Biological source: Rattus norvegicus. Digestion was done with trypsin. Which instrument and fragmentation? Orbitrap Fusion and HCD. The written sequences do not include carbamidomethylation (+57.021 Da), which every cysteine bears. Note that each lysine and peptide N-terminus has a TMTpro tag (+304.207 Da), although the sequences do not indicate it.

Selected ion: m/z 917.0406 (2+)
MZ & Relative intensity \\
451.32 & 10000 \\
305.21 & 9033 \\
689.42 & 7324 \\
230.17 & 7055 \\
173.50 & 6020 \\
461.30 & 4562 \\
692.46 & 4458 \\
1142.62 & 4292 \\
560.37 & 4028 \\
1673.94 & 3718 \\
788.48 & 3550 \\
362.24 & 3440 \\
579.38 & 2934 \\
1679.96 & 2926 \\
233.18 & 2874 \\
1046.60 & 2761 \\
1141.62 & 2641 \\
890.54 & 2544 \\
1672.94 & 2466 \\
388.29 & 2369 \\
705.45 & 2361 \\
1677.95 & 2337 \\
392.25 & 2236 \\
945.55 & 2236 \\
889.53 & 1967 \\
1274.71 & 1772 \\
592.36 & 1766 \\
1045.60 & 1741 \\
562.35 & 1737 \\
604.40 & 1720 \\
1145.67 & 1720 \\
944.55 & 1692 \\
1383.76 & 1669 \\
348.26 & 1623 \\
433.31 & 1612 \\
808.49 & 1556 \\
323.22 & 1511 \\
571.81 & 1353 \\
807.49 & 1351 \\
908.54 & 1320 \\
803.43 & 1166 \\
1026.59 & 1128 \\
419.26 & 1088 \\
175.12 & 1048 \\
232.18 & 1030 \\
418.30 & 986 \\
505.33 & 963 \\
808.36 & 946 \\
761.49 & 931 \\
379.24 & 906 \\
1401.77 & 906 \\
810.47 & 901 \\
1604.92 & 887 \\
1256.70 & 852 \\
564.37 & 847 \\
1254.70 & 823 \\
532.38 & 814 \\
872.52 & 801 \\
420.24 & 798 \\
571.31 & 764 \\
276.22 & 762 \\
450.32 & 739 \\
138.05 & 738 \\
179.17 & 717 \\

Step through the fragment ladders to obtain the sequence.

The precursor m/z of 917.0406 at charge 2+ translates to a neutral mass of 1832.067 Da.

With water plus a proton (19.018) as the starting point, the y ladder from the C-terminus reads:
y1 451.32: +432.30 = K(+304.21)
y2 579.38: +128.06 = Q
y3 692.46: +113.08 = L/I
y4 807.49: +115.03 = D
y5 944.55: +137.06 = H
y6 1045.60: +101.05 = T
Going from the last y ion to the whole peptide (MH+): 787.47 = an unresolved gap

Start at 1.007 (a proton) and follow the b series from the N-terminus:
b1 362.24: +361.23 = G with the terminal +304.21
b2 461.30: +99.06 = V
b3 560.37: +99.07 = V
b4 689.42: +129.05 = E
b5 788.48: +99.06 = V
b6 889.53: +101.05 = T
b7 1026.59: +137.06 = H
b8 1141.62: +115.03 = D
b9 1254.70: +113.08 = L/I
The last b ion falls 560.36 short of MH+ minus water, which corresponds to possibly K(+304.21) + Q

The match is GVVEVTHDLQK (calculated mass 1832.065 Da). The masses do not tell L from I, so that choice is not read from the ladders.

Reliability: 99%
Interpreted peaks:
305.21,intact tag
362.24,b1
433.31,a2
451.32,y1
461.30,b2
532.38,a3
560.37,b3
562.35,y2-NH3
571.31,b8²⁺
579.38,y2
689.42,b4
692.46,y3
788.48,b5
807.49,y4
889.53,b6
944.55,y5
1026.59,b7
1045.60,y6
1141.62,b8
1254.70,b9